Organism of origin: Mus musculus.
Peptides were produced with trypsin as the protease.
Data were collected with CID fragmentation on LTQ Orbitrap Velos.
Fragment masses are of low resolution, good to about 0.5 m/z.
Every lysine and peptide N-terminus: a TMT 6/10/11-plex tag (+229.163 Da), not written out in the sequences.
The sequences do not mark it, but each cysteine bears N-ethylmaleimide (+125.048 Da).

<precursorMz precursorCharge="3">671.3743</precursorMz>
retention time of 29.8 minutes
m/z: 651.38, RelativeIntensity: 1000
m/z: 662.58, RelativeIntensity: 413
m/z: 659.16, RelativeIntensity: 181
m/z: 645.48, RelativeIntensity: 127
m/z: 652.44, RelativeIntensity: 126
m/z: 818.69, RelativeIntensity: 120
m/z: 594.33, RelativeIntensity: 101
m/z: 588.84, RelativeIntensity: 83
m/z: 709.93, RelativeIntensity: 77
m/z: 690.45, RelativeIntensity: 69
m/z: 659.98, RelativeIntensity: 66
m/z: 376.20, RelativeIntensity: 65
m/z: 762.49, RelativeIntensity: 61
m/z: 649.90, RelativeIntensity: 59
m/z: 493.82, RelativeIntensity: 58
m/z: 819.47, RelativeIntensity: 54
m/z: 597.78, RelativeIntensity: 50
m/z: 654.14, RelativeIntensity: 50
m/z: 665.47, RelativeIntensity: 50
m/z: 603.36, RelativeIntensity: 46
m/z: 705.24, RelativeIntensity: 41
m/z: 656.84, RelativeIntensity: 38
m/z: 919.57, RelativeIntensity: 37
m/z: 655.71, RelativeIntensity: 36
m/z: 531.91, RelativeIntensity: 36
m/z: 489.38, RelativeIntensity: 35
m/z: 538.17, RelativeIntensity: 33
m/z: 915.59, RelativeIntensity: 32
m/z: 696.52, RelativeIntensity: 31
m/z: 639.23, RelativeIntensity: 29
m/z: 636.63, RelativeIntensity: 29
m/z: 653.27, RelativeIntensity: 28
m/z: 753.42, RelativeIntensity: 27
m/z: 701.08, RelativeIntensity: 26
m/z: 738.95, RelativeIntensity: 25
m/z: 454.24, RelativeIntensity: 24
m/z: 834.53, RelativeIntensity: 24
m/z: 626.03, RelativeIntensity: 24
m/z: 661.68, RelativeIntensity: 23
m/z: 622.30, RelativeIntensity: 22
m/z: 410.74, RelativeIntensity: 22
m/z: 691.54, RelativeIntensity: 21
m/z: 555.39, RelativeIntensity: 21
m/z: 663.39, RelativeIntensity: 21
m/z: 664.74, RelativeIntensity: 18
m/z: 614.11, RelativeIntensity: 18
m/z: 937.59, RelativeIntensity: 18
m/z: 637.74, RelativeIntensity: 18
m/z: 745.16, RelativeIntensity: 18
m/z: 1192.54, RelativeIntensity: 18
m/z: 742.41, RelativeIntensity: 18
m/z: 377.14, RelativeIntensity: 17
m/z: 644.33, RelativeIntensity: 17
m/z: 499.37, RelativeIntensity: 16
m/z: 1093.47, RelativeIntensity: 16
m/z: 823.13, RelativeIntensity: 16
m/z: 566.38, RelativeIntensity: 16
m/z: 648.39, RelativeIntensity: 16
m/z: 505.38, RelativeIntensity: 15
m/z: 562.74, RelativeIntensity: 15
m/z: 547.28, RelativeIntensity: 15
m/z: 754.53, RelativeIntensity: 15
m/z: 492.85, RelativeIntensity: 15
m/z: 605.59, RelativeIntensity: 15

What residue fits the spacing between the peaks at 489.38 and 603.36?
The two peaks differ by 113.98; this matches asparagine (N), residue mass 114.04.

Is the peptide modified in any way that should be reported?
Nope.

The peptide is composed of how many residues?
It contains 13 residues.

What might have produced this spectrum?
- NLHPESWTQSNIK - 99%

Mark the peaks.
376.20 -> y1 | 377.14 -> y1 isotope | 410.74 -> b5++ | 454.24 -> b6++ | 489.38 -> y2 | 588.84 -> b8-H2O++ | 594.33 -> b3 | 597.78 -> b8++ | 603.36 -> y3 | 690.45 -> y4 | 709.93 -> y10++ | 762.49 -> b11++ | 818.69 -> b12++ or y5 | 919.57 -> y6